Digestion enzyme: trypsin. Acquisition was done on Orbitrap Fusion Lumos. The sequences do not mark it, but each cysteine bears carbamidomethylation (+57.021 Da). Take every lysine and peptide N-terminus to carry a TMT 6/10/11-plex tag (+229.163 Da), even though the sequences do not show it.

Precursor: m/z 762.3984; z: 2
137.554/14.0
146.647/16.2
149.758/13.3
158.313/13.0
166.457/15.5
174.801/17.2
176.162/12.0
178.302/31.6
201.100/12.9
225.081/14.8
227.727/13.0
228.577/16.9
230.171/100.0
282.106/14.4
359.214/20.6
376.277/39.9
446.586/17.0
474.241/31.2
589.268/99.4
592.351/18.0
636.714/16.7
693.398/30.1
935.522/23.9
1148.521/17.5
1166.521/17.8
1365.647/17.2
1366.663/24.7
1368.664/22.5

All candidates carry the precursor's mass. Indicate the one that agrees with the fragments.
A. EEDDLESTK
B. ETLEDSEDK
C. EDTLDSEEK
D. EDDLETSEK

EDDLETSEK, labeled D. Tally of matched b and y ions: 4 for A, 3 for B, 4 for C and 8 for D.

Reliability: 99%
Peak labels:
y1: 376.28
y3: 592.35
y4: 693.40
y6: 935.52
b1: 359.21
b2: 474.24
b3: 589.27
b8: 1148.52
intact tag: 230.17